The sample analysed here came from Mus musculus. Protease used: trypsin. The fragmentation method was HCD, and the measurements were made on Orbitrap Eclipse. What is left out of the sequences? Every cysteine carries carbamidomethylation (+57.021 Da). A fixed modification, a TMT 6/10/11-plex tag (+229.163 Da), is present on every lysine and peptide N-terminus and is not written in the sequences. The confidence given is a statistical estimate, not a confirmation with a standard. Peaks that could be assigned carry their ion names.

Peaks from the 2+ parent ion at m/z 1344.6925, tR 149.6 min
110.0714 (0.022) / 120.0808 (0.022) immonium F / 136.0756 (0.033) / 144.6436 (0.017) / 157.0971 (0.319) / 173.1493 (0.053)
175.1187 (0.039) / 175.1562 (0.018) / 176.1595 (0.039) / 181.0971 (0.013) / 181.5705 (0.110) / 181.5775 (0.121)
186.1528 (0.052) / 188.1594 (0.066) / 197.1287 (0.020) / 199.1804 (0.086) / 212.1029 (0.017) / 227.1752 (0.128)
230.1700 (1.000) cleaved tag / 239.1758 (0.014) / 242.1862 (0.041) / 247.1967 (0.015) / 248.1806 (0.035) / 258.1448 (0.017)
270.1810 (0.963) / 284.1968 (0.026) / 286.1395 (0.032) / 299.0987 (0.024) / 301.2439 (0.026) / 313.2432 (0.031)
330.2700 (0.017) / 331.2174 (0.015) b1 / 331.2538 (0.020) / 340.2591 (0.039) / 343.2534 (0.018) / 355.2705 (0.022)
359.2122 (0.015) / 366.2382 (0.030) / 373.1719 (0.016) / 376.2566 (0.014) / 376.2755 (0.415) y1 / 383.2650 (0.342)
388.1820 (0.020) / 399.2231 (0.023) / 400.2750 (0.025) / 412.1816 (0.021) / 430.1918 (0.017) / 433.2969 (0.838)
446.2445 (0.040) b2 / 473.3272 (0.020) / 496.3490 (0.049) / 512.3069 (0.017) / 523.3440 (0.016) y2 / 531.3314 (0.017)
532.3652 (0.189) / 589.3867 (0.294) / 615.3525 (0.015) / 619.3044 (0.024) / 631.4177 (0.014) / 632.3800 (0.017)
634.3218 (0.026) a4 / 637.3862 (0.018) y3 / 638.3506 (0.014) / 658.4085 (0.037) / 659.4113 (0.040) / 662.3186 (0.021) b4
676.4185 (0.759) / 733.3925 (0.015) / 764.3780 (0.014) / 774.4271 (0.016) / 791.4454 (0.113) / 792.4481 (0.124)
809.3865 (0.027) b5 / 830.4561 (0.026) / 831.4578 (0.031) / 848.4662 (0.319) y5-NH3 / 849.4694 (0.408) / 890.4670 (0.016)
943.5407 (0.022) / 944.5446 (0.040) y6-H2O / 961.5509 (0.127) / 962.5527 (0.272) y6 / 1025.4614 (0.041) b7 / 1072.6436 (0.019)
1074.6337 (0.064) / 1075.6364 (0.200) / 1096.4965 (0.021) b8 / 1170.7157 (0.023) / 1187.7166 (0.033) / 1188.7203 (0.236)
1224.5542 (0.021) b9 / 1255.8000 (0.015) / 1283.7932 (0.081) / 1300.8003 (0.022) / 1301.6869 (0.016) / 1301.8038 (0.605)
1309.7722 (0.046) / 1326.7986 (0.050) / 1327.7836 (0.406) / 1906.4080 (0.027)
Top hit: TDSEFTDAQLEIFPVENFK
ID confidence: highly likely
Other candidates: none close
Chemical formula: C117[13C]8H188N24[15N]2O39
Theoretical neutral mass: 2687.3736 Da
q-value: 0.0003
Protein match: AP-4 complex subunit epsilon-1 (Ap4e1, Q80V94)
Position in protein: 935-953
Protein's organism: Mus musculus
Observed mass: 2687.370 Da